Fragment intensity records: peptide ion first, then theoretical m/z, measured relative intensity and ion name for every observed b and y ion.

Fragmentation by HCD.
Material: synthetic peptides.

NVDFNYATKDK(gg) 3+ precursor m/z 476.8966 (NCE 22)
{214.119, 70}(b2) {261.156, 13}(y1) {303.166, 4}(y4^2+) {329.146, 9}(b3) {338.685, 8}(y5^2+)
{376.183, 15}(y2) {420.217, 12}(y6^2+) {477.238, 43}(y7^2+) {504.278, 20}(y3) {550.772, 17}(y8^2+)
{590.257, 27}(b5) {605.325, 91}(y4) {608.286, 100}(y9^2+) {657.820, 54}(y10^2+) {676.362, 96}(y5)
{753.320, 23}(b6) {839.426, 43}(y6) {953.469, 19}(y7)

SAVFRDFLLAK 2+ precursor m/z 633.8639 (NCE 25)
{147.113, 71}(y1) {159.076, 8}(b2) {218.150, 100}(y2) {258.145, 9}(b3) {331.234, 31}(y3)
{412.208, 4}(b7^2+) {444.318, 6}(y4) {468.751, 14}(b8^2+) {505.295, 4}(y8^2+) {525.293, 14}(b9^2+)
{554.829, 13}(y9^2+) {560.811, 4}(b10^2+) {561.314, 9}(b5) {590.348, 4}(y10^2+) {591.386, 30}(y5)
{676.341, 34}(b6) {706.413, 4}(y6) {823.410, 14}(b7) {862.515, 2}(y7) {936.494, 60}(b8)
{1009.583, 6}(y8) {1049.578, 78}(b9) {1108.651, 3}(y9) {1120.615, 66}(b10)

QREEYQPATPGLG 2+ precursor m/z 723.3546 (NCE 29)
{189.123, 7}(y2) {246.145, 5}(y3) {343.198, 100}(y4) {417.691, 5}(b6^2+) {444.245, 11}(y5)
{466.217, 4}(b7^2+) {501.736, 3}(b8^2+) {543.252, 5}(b4) {552.259, 8}(b9^2+) {612.335, 10}(y7)
{629.297, 2}(b11^2+) {685.839, 1}(b12^2+) {706.315, 6}(b5) {834.374, 39}(b6) {1002.464, 13}(b8)
{1103.512, 59}(b9) {1257.586, 4}(b11)

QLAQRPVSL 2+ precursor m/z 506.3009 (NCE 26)
{132.102, 17}(y1) {219.134, 49}(y2) {242.150, 18}(b2) {313.187, 11}(b3) {350.211, 3}(y6^2+)
{385.730, 5}(y7^2+) {397.238, 3}(b7^2+) {415.255, 13}(y4) {440.754, 13}(b8^2+) {441.246, 7}(b4)
{571.356, 28}(y5) {597.347, 3}(b5) {699.415, 31}(y6) {770.452, 100}(y7) {793.468, 7}(b7)
{880.500, 2}(b8) {883.536, 10}(y8)

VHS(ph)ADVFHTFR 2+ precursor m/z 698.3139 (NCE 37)
{175.119, 20}(y1) {237.135, 100}(b2) {322.187, 9}(y2) {404.133, 2}(b3) {423.235, 13}(y3)
{560.294, 18}(y4) {590.197, 3}(b5) {648.780, 4}(y10^2+) {707.362, 22}(y5) {806.431, 47}(y6)
{921.458, 16}(y7) {992.495, 40}(y8) {1159.493, 3}(y9)

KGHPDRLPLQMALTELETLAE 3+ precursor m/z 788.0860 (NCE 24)
{148.060, 28}(y1) {219.098, 68}(y2) {323.183, 2}(b3) {332.182, 13}(y3) {433.229, 13}(y4)
{637.345, 4}(b11^2+) {672.864, 6}(b12^2+) {729.406, 17}(b13^2+) {779.930, 17}(b14^2+) {844.451, 94}(b15^2+)
{900.993, 60}(b16^2+) {901.500, 47}(b8) {965.514, 92}(b17^2+) {1016.038, 100}(b18^2+) {1072.580, 55}(b19^2+)
{1108.099, 19}(b20^2+)

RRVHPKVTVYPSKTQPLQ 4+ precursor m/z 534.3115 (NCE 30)
{147.076, 85}(y1) {260.160, 7}(y2) {275.172, 7}(b4^2+) {325.538, 3}(b8^3+) {357.213, 22}(y3)
{358.561, 12}(b9^3+) {387.746, 7}(b6^2+) {412.916, 23}(b10^3+) {437.280, 15}(b7^2+) {445.267, 8}(b11^3+)
{449.753, 42}(y8^2+) {474.277, 2}(b12^3+) {485.272, 3}(y4) {487.804, 13}(b8^2+) {531.285, 8}(y9^2+)
{537.338, 73}(b9^2+) {549.337, 4}(b4) {550.658, 7}(b14^3+) {593.344, 21}(b15^3+) {618.870, 100}(b10^2+)
{625.695, 9}(b16^3+) {663.390, 25}(b17^3+) {667.396, 1}(b11^2+) {710.912, 7}(b12^2+) {714.414, 5}(y6)
{774.960, 5}(b13^2+) {801.446, 12}(y7) {825.484, 1}(b14^2+) {889.513, 4}(b15^2+) {898.499, 54}(y8)
{1061.563, 3}(y9)

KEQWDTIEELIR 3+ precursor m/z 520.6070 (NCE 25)
{175.119, 19}(y1) {201.147, 1}(y3^2+) {258.145, 1}(b2) {265.668, 1}(y4^2+) {288.203, 18}(y2)
{330.190, 9}(y5^2+) {344.158, 3}(b5^2+) {386.203, 5}(b3) {386.732, 12}(y6^2+) {394.682, 18}(b6^2+)
{401.287, 21}(y3) {451.224, 3}(b7^2+) {515.746, 4}(b8^2+) {530.330, 45}(y4) {572.283, 4}(b4)
{580.267, 3}(b9^2+) {659.372, 100}(y5) {687.310, 11}(b5) {772.456, 7}(y6) {788.357, 45}(b6)
{873.504, 3}(y7) {901.441, 13}(b7) {1030.484, 2}(b8) {1159.527, 2}(b9)

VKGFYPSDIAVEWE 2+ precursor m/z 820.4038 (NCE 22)
{148.060, 19}(y1) {228.171, 4}(b2) {334.140, 100}(y2) {432.261, 5}(b4) {463.182, 29}(y3)
{539.782, 5}(b10^2+) {562.251, 9}(y4) {589.316, 9}(b11^2+) {595.324, 39}(b5) {633.288, 10}(y5)
{653.838, 30}(b12^2+) {692.377, 2}(b6) {746.372, 8}(y6) {746.877, 45}(b13^2+) {779.409, 1}(b7)
{861.399, 1}(y7) {894.436, 6}(b8) {1007.520, 17}(b9) {1045.484, 32}(y9) {1078.557, 22}(b10)
{1177.625, 59}(b11) {1208.547, 5}(y10) {1306.668, 96}(b12) {1412.637, 2}(y12) {1492.747, 3}(b13)

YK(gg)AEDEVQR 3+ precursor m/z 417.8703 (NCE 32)
{136.074, 40}(imm Y) {175.119, 42}(y1) {201.627, 4}(y3^2+) {303.178, 100}(y2) {402.246, 76}(y3)
{406.208, 13}(b2) {477.246, 12}(b3) {531.289, 21}(y4) {606.288, 5}(b4) {646.315, 29}(y5)
{721.315, 14}(b5) {775.358, 6}(y6) {846.395, 13}(y7) {850.358, 8}(b6)

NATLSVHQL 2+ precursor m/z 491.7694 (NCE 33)
{132.102, 5}(y1) {186.087, 58}(b2) {260.160, 16}(y2) {287.135, 15}(b3) {348.706, 3}(y6^2+)
{397.219, 100}(y3) {426.222, 2}(b8^2+) {496.288, 16}(y4) {583.320, 70}(y5) {696.404, 43}(y6)
{797.452, 48}(y7) {868.489, 5}(y8)